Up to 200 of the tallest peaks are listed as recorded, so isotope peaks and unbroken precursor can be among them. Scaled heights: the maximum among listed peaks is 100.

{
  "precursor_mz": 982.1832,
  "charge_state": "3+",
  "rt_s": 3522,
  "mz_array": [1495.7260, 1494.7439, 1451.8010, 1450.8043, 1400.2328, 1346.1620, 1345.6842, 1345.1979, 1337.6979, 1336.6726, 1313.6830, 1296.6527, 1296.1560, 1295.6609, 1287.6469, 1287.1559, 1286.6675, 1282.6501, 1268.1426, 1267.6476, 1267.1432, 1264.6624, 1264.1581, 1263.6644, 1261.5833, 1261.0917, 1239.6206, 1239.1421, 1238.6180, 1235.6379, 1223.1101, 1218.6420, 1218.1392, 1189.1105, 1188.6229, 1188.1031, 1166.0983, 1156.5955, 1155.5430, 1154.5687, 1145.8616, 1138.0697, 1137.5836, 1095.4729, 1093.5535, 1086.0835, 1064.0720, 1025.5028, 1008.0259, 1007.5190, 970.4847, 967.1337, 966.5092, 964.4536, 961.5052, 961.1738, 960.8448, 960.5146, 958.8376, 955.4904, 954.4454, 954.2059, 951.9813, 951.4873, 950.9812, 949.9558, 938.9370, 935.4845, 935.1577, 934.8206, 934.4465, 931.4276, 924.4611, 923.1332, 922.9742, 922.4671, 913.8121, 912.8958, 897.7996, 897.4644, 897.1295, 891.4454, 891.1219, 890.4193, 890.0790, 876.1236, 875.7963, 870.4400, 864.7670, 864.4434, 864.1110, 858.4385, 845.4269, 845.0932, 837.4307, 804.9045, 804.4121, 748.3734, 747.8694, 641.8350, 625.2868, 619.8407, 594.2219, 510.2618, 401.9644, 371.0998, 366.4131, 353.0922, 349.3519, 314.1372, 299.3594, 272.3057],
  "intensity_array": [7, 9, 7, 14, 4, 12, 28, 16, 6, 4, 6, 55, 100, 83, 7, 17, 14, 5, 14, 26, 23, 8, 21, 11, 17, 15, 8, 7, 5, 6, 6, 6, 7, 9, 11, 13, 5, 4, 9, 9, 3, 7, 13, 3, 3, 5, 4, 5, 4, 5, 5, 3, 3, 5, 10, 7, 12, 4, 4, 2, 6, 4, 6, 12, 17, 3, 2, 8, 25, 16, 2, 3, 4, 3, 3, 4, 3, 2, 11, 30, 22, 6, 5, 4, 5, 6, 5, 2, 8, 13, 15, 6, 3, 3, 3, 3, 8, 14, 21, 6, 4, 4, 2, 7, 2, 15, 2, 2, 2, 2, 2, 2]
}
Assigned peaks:
m/z 510.2618: y4
m/z 625.2868: y5 +D
m/z 837.4307: y7 +LV
m/z 924.4611: y8 +S
m/z 1025.5028: y9 +T
m/z 1154.5687: y10 +E
m/z 1282.6501: y11 +K
m/z 641.8350: y11^2
m/z 1494.7439: y13 +PD
m/z 747.8694: y13^2
m/z 804.4121: y14^2 +L
m/z 922.4671: y16^2 +HV
m/z 950.9812: y17^2 +G
m/z 1007.5190: y18^2 +I
m/z 1064.0720: y19^2 +I
m/z 1137.5836: y20^2 +M(+15.99)
m/z 1188.1031: y21^2 +T
m/z 1238.6180: y22^2 +T
m/z 1267.1432: y23^2 +G
m/z 1295.6609: y24^2 +G
m/z 1345.1979: y25^2 +V
m/z 897.1295: y25^3
m/z 934.8206: y26^3 +L
m/z 619.8407: b13^2
m/z 1337.6979: b14 +V
m/z 1450.8043: b15 +L
m/z 960.5146: b19^2
m/z 1218.1392: b24^2
m/z 1286.6675: y24-H2O^2
m/z 1336.6726: y25-NH3^2
m/z 960.8448: parent-CH4SO^3
m/z 748.3734: y13^2+i
m/z 897.4644: y25^3+i
m/z 897.7996: y25^3+2i
m/z 922.9742: y16^2+i
m/z 935.1577: y26^3+i
m/z 935.4845: y26^3+2i
m/z 951.4873: y17^2+i
m/z 951.9813: y17^2+2i
m/z 961.1738: parent-CH4SO^3+i
m/z 961.5052: parent-CH4SO^3+2i
m/z 1008.0259: y18^2+i
m/z 1218.6420: b24^2+i
m/z 1267.6476: y23^2+i
m/z 1268.1426: y23^2+2i
m/z 1296.1560: y24^2+i
m/z 1296.6527: y24^2+2i
m/z 1451.8010: b15+i
Candidate sequences:
  AALVGGTTM(+15.99)IIGHVLPDKETSLVDAYEK 0.99
Modified residues: oxidation on M9
Elemental formula: C130H214N32O43S
Theoretical neutral mass: 2943.5263 Da
Mass error: +0.5 ppm
Share of listed intensity explained: 64%
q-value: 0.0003
Protein's organism: Homo sapiens
Order not shown by the fragments: P16-D17, L22-V23, A25-K28

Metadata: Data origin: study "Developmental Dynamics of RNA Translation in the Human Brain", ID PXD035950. Origin (species): Homo sapiens. Protease used: trypsin. Which instrument and fragmentation? LTQ Orbitrap Velos and CID.